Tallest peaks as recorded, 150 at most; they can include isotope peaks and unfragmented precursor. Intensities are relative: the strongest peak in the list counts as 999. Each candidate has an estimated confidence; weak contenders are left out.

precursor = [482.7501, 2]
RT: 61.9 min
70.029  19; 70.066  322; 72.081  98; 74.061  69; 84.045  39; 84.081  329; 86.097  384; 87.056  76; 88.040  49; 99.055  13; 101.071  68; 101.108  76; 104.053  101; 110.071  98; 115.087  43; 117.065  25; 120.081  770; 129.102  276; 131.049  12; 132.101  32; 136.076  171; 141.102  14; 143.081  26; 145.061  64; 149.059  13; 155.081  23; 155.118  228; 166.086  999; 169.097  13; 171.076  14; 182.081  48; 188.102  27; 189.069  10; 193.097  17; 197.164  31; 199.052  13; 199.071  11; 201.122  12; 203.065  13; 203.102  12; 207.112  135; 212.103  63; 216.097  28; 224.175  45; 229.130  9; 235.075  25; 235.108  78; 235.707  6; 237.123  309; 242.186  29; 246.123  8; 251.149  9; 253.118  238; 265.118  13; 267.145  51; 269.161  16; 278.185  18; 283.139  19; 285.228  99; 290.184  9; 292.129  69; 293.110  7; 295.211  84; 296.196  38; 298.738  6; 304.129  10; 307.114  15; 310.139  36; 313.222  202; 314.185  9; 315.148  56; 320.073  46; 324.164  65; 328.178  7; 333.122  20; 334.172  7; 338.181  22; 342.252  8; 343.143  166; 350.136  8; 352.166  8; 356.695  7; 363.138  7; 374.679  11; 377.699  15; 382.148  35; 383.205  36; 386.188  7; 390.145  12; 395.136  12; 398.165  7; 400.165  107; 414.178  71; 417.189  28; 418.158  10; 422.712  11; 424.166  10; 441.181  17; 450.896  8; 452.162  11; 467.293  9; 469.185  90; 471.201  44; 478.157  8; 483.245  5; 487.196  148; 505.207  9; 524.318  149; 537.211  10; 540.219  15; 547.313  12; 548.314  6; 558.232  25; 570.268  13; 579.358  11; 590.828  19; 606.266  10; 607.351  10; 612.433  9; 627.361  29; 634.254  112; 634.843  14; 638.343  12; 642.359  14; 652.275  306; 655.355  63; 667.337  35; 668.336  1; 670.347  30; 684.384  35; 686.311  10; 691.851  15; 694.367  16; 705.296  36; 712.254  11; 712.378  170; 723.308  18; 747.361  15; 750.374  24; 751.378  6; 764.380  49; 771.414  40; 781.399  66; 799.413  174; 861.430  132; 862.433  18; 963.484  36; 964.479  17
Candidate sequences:
1. KIAPGGMGSF (confidence 99%)
PTMs: none
Calculated mass: 963.4848 Da
Precursor mass error: +0.9 ppm
From protein: Very long chain fatty acid elongase 1 (ELOVL1, Q9BW60)
Position in protein: 157-166
Taxon: Homo sapiens
Observed mass: 963.486 Da
Interpreted peaks: 166.086 y1+; 253.118 y2+; 310.139 y3+; 441.181 y4+; 652.275 y7+; 723.308 y8+; 242.186 b2+; 313.222 b3+; 467.293 b5+; 524.318 b6+; 655.355 b7+; 328.178 b7++; 712.378 b8+; 356.695 b8++; 799.413 b9+; 235.108 y2-H2O+; 292.129 y3-H2O+; 537.211 y6-H2O+; 705.296 y8-H2O+; 224.175 b2-H2O+; 295.211 b3-H2O+; 296.196 b3-NH3+; 694.367 b8-H2O+; 781.399 b9-H2O+; 101.108 a1+; 285.228 a3+; 627.361 a7+; 684.384 a8+; 771.414 a9+; 117.065 internal GS-CO; 141.102 internal AP-CO; 145.061 internal GS; 155.081 internal PG; 169.097 internal AP; 189.069 internal GM; 212.103 internal PGG; 283.139 internal APGG; 333.122 internal GMGS; 343.143 internal PGGM; 400.165 internal PGGMG; 487.196 internal PGGMGS; 70.066 P immonium; 84.081 K-NH3 immonium; 86.097 L/I immonium; 104.053 M immonium; 120.081 F immonium

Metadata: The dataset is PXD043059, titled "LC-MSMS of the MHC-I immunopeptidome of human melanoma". Material from Homo sapiens was analysed. Conditions of this sample: extract: MHC class I immunoprecipitated peptides. Protease: none. MS instrument: orbitrap.